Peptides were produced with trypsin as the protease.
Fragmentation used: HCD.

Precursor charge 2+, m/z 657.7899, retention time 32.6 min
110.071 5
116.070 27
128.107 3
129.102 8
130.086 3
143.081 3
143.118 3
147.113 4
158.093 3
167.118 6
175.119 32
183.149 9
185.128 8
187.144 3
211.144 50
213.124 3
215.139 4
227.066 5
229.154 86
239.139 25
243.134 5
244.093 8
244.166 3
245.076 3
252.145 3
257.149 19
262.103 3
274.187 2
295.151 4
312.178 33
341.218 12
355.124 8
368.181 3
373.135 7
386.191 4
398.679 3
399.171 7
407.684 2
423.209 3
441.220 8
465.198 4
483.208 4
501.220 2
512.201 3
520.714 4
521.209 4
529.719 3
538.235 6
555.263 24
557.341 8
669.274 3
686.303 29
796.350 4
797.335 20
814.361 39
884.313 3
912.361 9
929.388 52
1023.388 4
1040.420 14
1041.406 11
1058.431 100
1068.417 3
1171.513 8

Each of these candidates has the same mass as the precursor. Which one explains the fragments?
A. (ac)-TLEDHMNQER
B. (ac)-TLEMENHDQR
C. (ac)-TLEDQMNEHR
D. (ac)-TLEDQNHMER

Best fit: C

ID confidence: high
Fragment annotation: 175.119 y(1)+ | 312.178 y(2)+ | 441.220 y(3)+ | 555.263 y(4)+ | 686.303 y(5)+ | 814.361 y(6)+ | 407.684 y(6)++ | 929.388 y(7)+ | 465.198 y(7)++ | 1058.431 y(8)+ | 529.719 y(8)++ | 1171.513 y(9)+ | 257.149 b(2)+ | 386.191 b(3)+ | 501.220 b(4)+ | 158.093 y(1)-NH3+ | 295.151 y(2)-NH3+ | 423.209 y(3)-H2O+ | 538.235 y(4)-NH3+ | 669.274 y(5)-NH3+ | 796.350 y(6)-H2O+ | 797.335 y(6)-NH3+ | 398.679 y(6)-H2O++ | 399.171 y(6)-NH3++ | 912.361 y(7)-NH3+ | 1040.420 y(8)-H2O+ | 1041.406 y(8)-NH3+ | 520.714 y(8)-H2O++ | 521.209 y(8)-NH3++ | 239.139 b(2)-H2O+ | 368.181 b(3)-H2O+ | 483.208 b(4)-H2O+ | 116.070 a(1)+ | 229.154 a(2)+ | 215.139 int. LE-CO | 227.066 int. ED-H2O | 243.134 int. LE | 244.093 int. DQ | 245.076 int. ED | 355.124 int. EDQ-H2O | 373.135 int. EDQ | 110.071 immonium H